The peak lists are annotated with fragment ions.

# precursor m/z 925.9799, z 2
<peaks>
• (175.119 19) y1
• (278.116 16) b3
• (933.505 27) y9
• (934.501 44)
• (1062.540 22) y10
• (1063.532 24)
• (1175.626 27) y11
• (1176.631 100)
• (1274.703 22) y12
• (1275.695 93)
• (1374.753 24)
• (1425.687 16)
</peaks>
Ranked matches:
1. GYGAEVVLEGETVATSLR	fairly high, 90%
Precursor mass error: +1.7 ppm
Bonds covered: 6 of 17
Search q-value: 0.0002
Precursor neutral mass: 1849.945 Da
Order not fixed by the main ion series: G1-G3, A4-V6, G10-L17

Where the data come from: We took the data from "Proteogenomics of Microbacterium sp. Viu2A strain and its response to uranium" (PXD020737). The sample originates from Microbacterium sp. Conditions of this sample: strain: Viu2A. Proteolysis: trypsin. Source instrument: Q Exactive HF.